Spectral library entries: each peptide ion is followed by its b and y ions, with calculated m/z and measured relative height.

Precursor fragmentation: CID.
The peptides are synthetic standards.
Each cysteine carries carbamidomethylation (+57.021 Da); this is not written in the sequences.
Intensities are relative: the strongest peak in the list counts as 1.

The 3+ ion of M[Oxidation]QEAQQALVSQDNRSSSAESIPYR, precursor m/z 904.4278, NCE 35
#1 276.101;0.030 (b2)
#2 405.144;0.070 (b3)
#3 418.219;0.010 (y7 2+)
#4 435.235;0.100 (y3)
#5 476.181;0.050 (b4)
#6 548.319;0.030 (y4)
#7 604.240;0.040 (b5)
#8 626.818;0.040 (y11 2+)
#9 635.351;0.100 (y5)
#10 683.839;0.130 (y12 2+)
#11 732.298;0.060 (b6)
#12 741.353;0.100 (y13 2+)
#13 764.394;0.040 (y6)
#14 803.335;0.050 (b7)
#15 805.382;0.130 (y14 2+)
#16 808.378;0.040 (b14 2+)
#17 835.431;0.060 (y7)
#18 848.898;1.000 (y15 2+)
#19 851.894;0.070 (b15 2+)
#20 895.410;0.190 (b16 2+)
#21 898.432;0.020 (y16 2+)
#22 916.419;0.030 (b8)
#23 922.463;0.060 (y8)
#24 954.974;0.330 (y17 2+)
#25 974.445;0.020 (b18 2+)
#26 990.493;0.410 (y18 2+)
#27 1009.495;0.060 (y9)
#28 1015.488;0.130 (b9)
#29 1038.966;0.020 (b19 2+)
#30 1054.522;0.350 (y19 2+)
#31 1082.482;0.010 (b20 2+)
#32 1096.527;0.040 (y10)
#33 1102.520;0.020 (b10)
#34 1118.551;0.380 (y20 2+)
#35 1139.024;0.090 (b21 2+)
#36 1154.070;0.660 (y21 2+)
#37 1218.591;0.590 (y22 2+)
#38 1252.628;0.010 (y11)
#39 1282.620;0.030 (y23 2+)
#40 1345.605;0.020 (b12)

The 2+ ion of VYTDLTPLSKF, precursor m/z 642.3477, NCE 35
#1 263.139;0.290 (b2)
#2 294.181;0.132 (y2)
#3 364.187;0.105 (b3)
#4 381.213;0.158 (y3)
#5 460.758;0.026 (y8 2+)
#6 479.214;0.079 (b4)
#7 511.282;0.079 (y9 2+)
#8 559.808;0.053 (b10 2+)
#9 591.350;1.000 (y5)
#10 592.298;0.605 (b5)
#11 692.398;0.631 (y6)
#12 693.345;0.579 (b6)
#13 805.482;0.132 (y7)
#14 903.482;0.158 (b8)
#15 920.509;0.211 (y8)
#16 990.514;0.158 (b9)
#17 1021.556;0.974 (y9)
#18 1118.609;0.132 (b10)

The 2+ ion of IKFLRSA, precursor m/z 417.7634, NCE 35
#1 177.087;0.030 (y2)
#2 242.186;0.190 (b2)
#3 329.724;0.010 (b5 2+)
#4 333.188;0.030 (y3)
#5 361.221;0.240 (y6 2+)
#6 373.240;0.030 (b6 2+)
#7 389.255;0.050 (b3)
#8 446.272;0.110 (y4)
#9 593.341;1.000 (y5)
#10 658.440;0.020 (b5)
#11 721.436;0.020 (y6)

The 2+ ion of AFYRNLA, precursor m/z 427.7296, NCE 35
#1 203.139;0.020 (y2)
#2 219.113;0.290 (b2)
#3 317.182;0.010 (y3)
#4 318.677;0.020 (y5 2+)
#5 382.176;0.040 (b3)
#6 383.206;0.620 (b6 2+)
#7 392.211;0.080 (y6 2+)
#8 473.283;0.100 (y4)
#9 538.277;0.070 (b4)
#10 636.346;1.000 (y5)
#11 652.320;0.060 (b5)
#12 765.404;0.150 (b6)
#13 783.415;0.020 (y6)

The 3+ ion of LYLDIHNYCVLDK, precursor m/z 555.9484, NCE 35
#1 277.155;0.110 (b2)
#2 390.239;0.010 (b3)
#3 505.266;0.030 (b4)
#4 524.748;0.010 (y8 2+)
#5 581.290;0.090 (y9 2+)
#6 638.803;0.090 (y10 2+)
#7 695.345;1.000 (y11 2+)
#8 776.877;0.180 (y12 2+)

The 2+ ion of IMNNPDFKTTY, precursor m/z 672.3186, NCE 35
#1 245.132;0.150 (b2)
#2 283.129;0.160 (y2)
#3 359.175;0.140 (b3)
#4 384.177;0.070 (y3)
#5 387.687;0.040 (y6 2+)
#6 436.213;0.030 (y7 2+)
#7 473.218;0.370 (b4)
#8 480.734;0.020 (b8 2+)
#9 512.271;0.310 (y4)
#10 531.258;0.050 (b9 2+)
#11 550.256;0.280 (y9 2+)
#12 570.270;0.020 (b5)
#13 581.782;0.790 (b10 2+)
#14 615.777;0.240 (y10 2+)
#15 659.340;0.150 (y5)
#16 685.297;0.090 (b6)
#17 774.367;0.120 (y6)
#18 832.366;0.210 (b7)
#19 871.420;1.000 (y7)
#20 960.461;0.170 (b8)
#21 985.463;0.180 (y8)
#22 1061.508;0.300 (b9)
#23 1099.505;0.390 (y9)
#24 1162.556;0.540 (b10)
#25 1230.546;0.030 (y10)

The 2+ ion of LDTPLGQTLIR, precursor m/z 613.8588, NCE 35
#1 175.119;0.010 (y1)
#2 229.118;0.070 (b2)
#3 288.203;0.070 (y2)
#4 330.166;0.160 (b3)
#5 401.287;0.060 (y3)
#6 427.219;0.010 (b4)
#7 449.279;0.870 (y8 2+)
#8 499.803;1.000 (y9 2+)
#9 502.335;0.150 (y4)
#10 540.303;0.080 (b5)
#11 597.324;0.040 (b6)
#12 630.393;0.080 (y5)
#13 687.415;0.390 (y6)
#14 725.383;0.050 (b7)
#15 800.499;0.120 (y7)
#16 826.430;0.020 (b8)
#17 897.552;0.700 (y8)
#18 939.515;0.050 (b9)
#19 998.599;0.090 (y9)
#20 1052.599;0.100 (b10)
#21 1113.626;0.010 (y10)

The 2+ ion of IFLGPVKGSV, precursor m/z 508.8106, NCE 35
#1 205.118;0.020 (y2)
#2 261.160;0.590 (b2)
#3 262.140;0.090 (y3)
#4 293.682;0.160 (y6 2+)
#5 374.244;0.160 (b3)
#6 378.244;0.010 (b7 2+)
#7 378.734;0.140 (y8 2+)
#8 390.235;0.060 (y4)
#9 406.755;0.020 (b8 2+)
#10 431.265;0.130 (b4)
#11 450.271;0.040 (b9 2+)
#12 452.269;0.090 (y9 2+)
#13 586.356;0.320 (y6)
#14 627.386;0.040 (b6)
#15 643.377;0.650 (y7)
#16 755.481;0.110 (b7)
#17 756.461;1.000 (y8)
#18 812.503;0.010 (b8)
#19 899.535;0.050 (b9)
#20 903.530;0.050 (y9)